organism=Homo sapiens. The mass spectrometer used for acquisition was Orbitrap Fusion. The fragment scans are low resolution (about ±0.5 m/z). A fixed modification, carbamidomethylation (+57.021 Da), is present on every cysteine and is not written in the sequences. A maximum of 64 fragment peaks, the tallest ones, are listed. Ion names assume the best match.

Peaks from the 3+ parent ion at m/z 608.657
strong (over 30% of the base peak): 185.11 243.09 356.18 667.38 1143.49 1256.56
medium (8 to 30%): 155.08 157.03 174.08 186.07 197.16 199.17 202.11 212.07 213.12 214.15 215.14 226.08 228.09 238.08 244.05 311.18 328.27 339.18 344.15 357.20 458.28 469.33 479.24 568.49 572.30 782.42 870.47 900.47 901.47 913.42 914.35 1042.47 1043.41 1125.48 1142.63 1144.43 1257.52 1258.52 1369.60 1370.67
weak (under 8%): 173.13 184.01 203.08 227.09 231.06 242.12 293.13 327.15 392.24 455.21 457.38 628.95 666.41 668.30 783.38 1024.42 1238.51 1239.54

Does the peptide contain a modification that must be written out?
Yes, namely a heavy SILAC label on K15 and a heavy SILAC label on K16.

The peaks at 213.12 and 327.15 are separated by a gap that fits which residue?
Delta = 114.03; match: asparagine (N) (residue mass 114.04).

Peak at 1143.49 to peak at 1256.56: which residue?
The gap equals 113.07 and corresponds to leucine or isoleucine (L/I), which has a residue mass of 113.08.

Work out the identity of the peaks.
y1 155.08
a2 185.11
b2 213.12
b3 327.15
y3 392.24
b4 455.21
y4 479.24
y10++ 572.30
y11++ 628.95
y6 667.38
y6 M+1 668.30
b7 or y7 782.42
y8 913.42
y8 M+1 914.35
y9 or b9 1042.47
y10-H2O 1125.48
y10 1143.49
y10 M+1 1144.43
y11-H2O 1238.51
y11 1256.56
y11 M+1 1257.52
y12 1369.60
y12 M+1 1370.67

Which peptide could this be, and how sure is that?
VINQILTEMDGMSTK[Label:13C(6)15N(2)]K[Label:13C(6)15N(2)]
Assignment confidence: high, 99%

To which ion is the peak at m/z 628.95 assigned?
The ion at m/z 628.95 is y11++, corresponding to the last 11 residues (LTEMDGMSTKK), charge 2+.

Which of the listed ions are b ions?
b2, b3 and b4.